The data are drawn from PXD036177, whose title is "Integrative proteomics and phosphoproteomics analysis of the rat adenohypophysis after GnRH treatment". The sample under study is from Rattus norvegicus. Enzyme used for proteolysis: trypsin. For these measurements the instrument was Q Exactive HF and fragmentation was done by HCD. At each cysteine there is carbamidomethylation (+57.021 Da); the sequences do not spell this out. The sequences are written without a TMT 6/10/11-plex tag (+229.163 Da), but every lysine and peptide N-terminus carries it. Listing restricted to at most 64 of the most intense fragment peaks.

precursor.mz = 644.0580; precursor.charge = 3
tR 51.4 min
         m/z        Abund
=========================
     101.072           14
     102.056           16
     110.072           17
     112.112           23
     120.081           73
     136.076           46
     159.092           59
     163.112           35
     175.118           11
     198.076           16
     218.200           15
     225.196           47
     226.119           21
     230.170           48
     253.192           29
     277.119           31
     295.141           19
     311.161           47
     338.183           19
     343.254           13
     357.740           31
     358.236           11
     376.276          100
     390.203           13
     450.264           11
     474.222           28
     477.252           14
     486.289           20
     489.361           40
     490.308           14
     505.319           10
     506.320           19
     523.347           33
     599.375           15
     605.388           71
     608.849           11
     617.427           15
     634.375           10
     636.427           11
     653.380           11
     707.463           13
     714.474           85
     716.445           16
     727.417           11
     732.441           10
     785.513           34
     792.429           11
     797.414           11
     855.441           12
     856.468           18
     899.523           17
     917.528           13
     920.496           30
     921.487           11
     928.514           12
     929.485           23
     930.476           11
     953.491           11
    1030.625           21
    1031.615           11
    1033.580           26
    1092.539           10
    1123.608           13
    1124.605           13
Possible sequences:
  LYVPQSLWPQIK - confident
Modified residues: only the fixed ones | Monoisotopic mass: 1929.1494 Da | Matched intensity: 39% | Bonds covered: 9 of 11 | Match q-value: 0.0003 | Observed mass: 1929.152 Da | Residues whose order the peaks leave open: P4-S6
Explained peaks:
  376.276 y1
  714.474 y4
  605.388 b3
  159.092 immonium W
  230.170 cleaved tag
  136.076 immonium Y
  489.361 y2
  357.740 y4 2+
  1030.625 b7
  506.320 b2
  899.523 b6-H2O
  617.427 y3
  101.072 immonium Q
  917.528 b6
  343.254 b1